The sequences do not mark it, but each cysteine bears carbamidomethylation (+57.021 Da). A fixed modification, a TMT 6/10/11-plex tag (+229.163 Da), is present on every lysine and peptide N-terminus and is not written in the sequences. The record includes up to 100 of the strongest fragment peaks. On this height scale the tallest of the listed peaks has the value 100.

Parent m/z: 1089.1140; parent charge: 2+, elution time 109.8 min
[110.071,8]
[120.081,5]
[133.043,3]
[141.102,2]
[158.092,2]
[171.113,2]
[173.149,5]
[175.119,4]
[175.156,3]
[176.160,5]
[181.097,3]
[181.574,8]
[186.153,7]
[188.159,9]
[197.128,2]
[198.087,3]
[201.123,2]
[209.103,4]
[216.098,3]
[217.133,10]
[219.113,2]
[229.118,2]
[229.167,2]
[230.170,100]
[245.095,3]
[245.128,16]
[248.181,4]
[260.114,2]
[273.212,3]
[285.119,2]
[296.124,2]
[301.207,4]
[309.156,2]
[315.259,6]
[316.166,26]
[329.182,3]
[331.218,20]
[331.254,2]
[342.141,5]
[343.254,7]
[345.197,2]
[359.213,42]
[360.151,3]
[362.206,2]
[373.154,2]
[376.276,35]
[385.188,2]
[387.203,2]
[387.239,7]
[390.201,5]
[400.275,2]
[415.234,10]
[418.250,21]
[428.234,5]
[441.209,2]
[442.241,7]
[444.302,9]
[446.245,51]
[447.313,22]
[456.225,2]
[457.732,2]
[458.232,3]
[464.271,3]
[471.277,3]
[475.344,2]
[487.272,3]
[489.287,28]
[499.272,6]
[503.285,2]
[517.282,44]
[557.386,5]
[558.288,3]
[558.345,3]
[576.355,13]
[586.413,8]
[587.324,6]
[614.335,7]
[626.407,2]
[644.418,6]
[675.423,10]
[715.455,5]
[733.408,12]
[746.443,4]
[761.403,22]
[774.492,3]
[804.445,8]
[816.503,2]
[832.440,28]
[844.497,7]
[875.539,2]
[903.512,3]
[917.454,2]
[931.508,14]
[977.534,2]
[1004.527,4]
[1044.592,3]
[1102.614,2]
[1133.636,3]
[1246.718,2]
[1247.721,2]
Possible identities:
* ESAPFAVIGSNTVVEAK (high)
Molecular formula: C92[13C]8H163N21[15N]2O30; Calculated mass: 2176.2145 Da; Matched intensity: 72%; Bonds covered: 14 of 16; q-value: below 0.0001; Measured neutral mass: 2176.213 Da; Stretches of unproven order: G9-N11
Annotated peaks: y1 +K 376.276, y2 +A 447.313, y3 +E 576.355, y4 +V 675.423, y5 +V 774.492, y6 +T 875.539, y9 +GSN 1133.636, y10 +I 1246.718, b1 +E 359.213, b2 +S 446.245, b3 +A 517.282, b4 +P 614.335, b5 +F 761.403, b6 +A 832.440, b7 +V 931.508, b8 +I 1044.592, y3-H2O 558.345, b2-H2O 428.234, b3-H2O 499.272, a1 331.218, a2 418.250, a3 489.287, a5 733.408, a6 804.445, a7 903.512, AV internal 171.113, NT-H2O internal 198.087, TV internal 201.123, NT internal 216.098, PF-CO internal 217.133, FA internal 219.113, VE internal 229.118, PF internal 245.128, APF internal 316.166, GSNT internal 360.151, APFA internal 387.203, PFAV internal 415.234, Imm-F 120.081, cleaved tag 230.170, y10 iso1 1247.721

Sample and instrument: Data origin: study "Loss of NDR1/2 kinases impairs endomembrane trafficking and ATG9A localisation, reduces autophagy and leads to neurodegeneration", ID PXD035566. The sample was prepared from Mus musculus. Sample details: strain: C57BL/6J background; material: hippocampus; time: postnatal day 20; extract: total proteome (phospho-enrichment flow-through), high-pH reversed-phase fraction; tmt mix: 5 control and 5 Ndr1/2 double knockout hippocampi; fraction: high-pH fraction 4. Cleaved with trypsin. Acquisition: HCD on Orbitrap Eclipse.